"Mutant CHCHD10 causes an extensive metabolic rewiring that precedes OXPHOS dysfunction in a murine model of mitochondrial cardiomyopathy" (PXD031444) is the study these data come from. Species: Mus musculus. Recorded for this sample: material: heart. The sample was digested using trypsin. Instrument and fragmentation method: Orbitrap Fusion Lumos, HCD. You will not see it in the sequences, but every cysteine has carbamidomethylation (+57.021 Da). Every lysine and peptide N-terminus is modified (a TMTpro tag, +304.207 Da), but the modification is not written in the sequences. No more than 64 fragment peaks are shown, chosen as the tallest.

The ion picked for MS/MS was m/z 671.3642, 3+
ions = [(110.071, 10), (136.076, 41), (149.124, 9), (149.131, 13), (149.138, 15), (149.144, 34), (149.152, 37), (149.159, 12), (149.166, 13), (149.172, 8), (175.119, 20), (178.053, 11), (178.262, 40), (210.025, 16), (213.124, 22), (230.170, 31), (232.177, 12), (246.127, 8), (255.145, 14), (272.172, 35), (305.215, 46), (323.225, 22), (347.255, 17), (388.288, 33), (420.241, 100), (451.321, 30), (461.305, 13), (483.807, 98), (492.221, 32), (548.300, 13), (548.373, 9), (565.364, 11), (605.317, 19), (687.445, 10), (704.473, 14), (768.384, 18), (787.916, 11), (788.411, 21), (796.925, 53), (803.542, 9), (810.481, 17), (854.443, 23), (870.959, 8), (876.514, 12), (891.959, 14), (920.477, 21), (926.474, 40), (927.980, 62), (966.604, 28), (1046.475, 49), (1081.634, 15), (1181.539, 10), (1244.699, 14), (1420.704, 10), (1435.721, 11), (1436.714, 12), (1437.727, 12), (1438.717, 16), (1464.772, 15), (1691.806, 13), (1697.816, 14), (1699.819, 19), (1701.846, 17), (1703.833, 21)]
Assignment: N(deam)QGYYDYVKPR
Estimated confidence: 0.99
Formula: C80[13C]14H140N18[15N]4O26
Monoisotopic mass: 2011.0660 Da
Intensity explained: 45%
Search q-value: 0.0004
Source protein: 2-oxoglutarate dehydrogenase complex component E1 (Ogdh, Q60597)
Location: 962-972
Organism: Mus musculus
Neutral mass: 2011.071 Da
Residues the ladder does not order: none
Annotated peaks: b1 (420.241); y5^2+ (483.807); y10^2+ (796.925); b6 (1046.475); whole tag (305.215); immonium Y (136.076); y2 (272.172); y5 (966.604); y10-17^2+ (788.411); y1 (175.119); b3 (605.317); b4 (768.384); y6 (1081.634); y9 (1464.772); y2-17 (255.145); y3 (704.473); y7 (1244.699); b2 (548.300); y10-18^2+ (787.916); y3-17 (687.445); y4 (803.542); b9^2+ (870.959)